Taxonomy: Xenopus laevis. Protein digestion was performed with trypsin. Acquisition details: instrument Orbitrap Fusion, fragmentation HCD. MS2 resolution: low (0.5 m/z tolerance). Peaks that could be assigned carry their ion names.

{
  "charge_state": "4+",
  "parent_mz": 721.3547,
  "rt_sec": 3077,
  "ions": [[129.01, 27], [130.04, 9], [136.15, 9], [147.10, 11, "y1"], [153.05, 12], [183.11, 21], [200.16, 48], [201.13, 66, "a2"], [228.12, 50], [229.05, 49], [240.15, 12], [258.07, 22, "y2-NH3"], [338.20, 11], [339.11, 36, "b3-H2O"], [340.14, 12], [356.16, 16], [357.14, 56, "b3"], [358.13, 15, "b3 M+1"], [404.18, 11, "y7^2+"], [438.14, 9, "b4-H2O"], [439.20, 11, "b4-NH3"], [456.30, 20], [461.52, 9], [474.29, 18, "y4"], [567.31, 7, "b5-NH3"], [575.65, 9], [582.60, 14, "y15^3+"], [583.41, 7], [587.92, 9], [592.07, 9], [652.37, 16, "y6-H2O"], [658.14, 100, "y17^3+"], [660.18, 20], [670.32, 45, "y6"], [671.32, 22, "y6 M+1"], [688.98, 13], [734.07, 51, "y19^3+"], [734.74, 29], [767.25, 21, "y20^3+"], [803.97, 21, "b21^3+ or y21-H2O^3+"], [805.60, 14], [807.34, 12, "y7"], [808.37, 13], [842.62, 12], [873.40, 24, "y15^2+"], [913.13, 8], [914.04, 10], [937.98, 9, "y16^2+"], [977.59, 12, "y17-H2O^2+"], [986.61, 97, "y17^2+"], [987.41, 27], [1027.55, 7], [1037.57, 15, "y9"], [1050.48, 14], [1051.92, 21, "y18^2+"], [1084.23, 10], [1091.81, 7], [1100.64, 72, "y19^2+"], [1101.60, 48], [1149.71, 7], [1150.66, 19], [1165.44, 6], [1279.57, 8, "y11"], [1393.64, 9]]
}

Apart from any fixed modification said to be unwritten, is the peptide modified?
The answer is no.

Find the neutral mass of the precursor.
2881.390 Da [(m/z − 1.00728) × 4].

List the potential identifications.
VEQVQVPMPEHSELEIDDHPVAQQK
Confidence in the match: high